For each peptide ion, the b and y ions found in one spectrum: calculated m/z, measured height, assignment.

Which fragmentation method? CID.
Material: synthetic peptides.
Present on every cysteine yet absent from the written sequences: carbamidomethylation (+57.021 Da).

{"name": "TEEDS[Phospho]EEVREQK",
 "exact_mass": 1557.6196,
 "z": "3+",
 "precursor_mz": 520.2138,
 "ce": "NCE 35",
 "peakList": [[231.098,1.00,"b2+"],[275.171,0.12,"y2+"],[280.661,0.02,"y4++"],[330.195,0.24,"y5++"],[360.140,0.09,"b3+"],[394.717,0.08,"y6++"],[404.214,0.06,"y3+"],[459.238,0.22,"y7++"],[475.167,0.37,"b4+"],[542.737,0.31,"y8++"],[560.315,0.07,"y4+"],[578.214,0.10,"b9++"],[600.251,0.33,"y9++"],[642.735,0.35,"b10++"],[659.383,0.05,"y5+"],[664.772,0.45,"y10++"],[706.764,0.03,"b11++"],[729.293,0.11,"y11++"],[771.208,0.01,"b6+"],[788.426,0.02,"y6+"],[900.251,0.02,"b7+"]]}

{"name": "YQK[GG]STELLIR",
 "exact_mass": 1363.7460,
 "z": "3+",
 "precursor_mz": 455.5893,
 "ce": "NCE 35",
 "peakList": [[175.119,0.12,"y1+"],[201.147,0.04,"y3++"],[257.689,0.10,"y4++"],[267.637,0.02,"b3++"],[288.203,0.51,"y2+"],[292.129,0.16,"b2+"],[311.153,0.02,"b4++"],[322.211,0.04,"y5++"],[361.677,0.10,"b5++"],[372.734,0.09,"y6++"],[401.287,0.84,"y3+"],[416.250,0.04,"y7++"],[426.198,0.33,"b6++"],[482.740,0.41,"b7++"],[514.371,0.67,"y4+"],[534.267,0.28,"b3+"],[537.319,1.00,"y8++"],[539.282,0.18,"b8++"],[595.824,0.04,"b9++"],[601.349,0.06,"y9++"],[621.299,0.04,"b4+"],[643.414,0.20,"y5+"],[722.347,0.05,"b5+"],[744.461,0.05,"y6+"],[851.389,0.09,"b6+"],[964.473,0.05,"b7+"]]}

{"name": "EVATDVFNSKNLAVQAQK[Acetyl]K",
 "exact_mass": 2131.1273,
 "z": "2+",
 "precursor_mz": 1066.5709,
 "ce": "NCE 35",
 "peakList": [[317.218,0.07,"y2+"],[401.203,0.07,"b4+"],[445.277,0.19,"y3+"],[516.230,0.41,"b5+"],[585.354,0.04,"y10++"],[603.293,0.02,"b11++"],[615.298,0.18,"b6+"],[628.870,0.17,"y11++"],[644.373,0.60,"y5+"],[659.836,0.04,"b12++"],[685.891,0.16,"y12++"],[695.354,0.02,"b13++"],[743.441,0.66,"y6+"],[744.888,0.22,"b14++"],[759.425,0.21,"y13++"],[762.367,0.14,"b7+"],[808.960,0.94,"y14++"],[814.478,0.73,"y7+"],[844.436,0.02,"b16++"],[866.473,0.13,"y15++"],[876.410,0.15,"b8+"],[908.465,0.07,"b17++"],[916.997,0.52,"y16++"],[927.562,0.34,"y8+"],[952.515,0.56,"y17++"],[963.442,0.09,"b9+"],[993.518,0.16,"b18++"],[1002.050,1.00,"y18++"],[1041.605,0.78,"y9+"],[1091.537,0.08,"b10+"],[1169.700,0.33,"y10+"],[1205.580,0.17,"b11+"],[1256.732,0.51,"y11+"],[1318.664,0.29,"b12+"],[1370.775,0.76,"y12+"],[1389.701,0.17,"b13+"],[1488.769,0.26,"b14+"],[1517.844,0.65,"y13+"],[1616.828,0.48,"b15+"],[1687.865,0.16,"b16+"],[1731.939,0.05,"y15+"],[1815.924,0.13,"b17+"],[1832.986,0.09,"y16+"],[1986.029,0.01,"b18+"]]}

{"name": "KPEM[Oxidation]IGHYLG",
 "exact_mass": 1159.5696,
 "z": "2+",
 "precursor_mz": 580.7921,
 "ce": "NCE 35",
 "peakList": [[226.155,0.03,"b2+"],[336.673,0.02,"b6++"],[352.187,0.05,"y3+"],[405.202,0.18,"b7++"],[468.218,0.02,"y8++"],[486.734,0.70,"b8++"],[489.246,0.02,"y4+"],[502.233,0.03,"b4+"],[516.745,0.07,"y9++"],[543.276,1.00,"b9++"],[546.267,0.05,"y5+"],[615.317,0.02,"b5+"],[659.351,0.01,"y6+"],[672.339,0.03,"b6+"],[806.387,0.02,"y7+"],[809.397,0.17,"b7+"],[935.429,0.03,"y8+"],[972.461,0.04,"b8+"],[1032.482,0.03,"y9+"]]}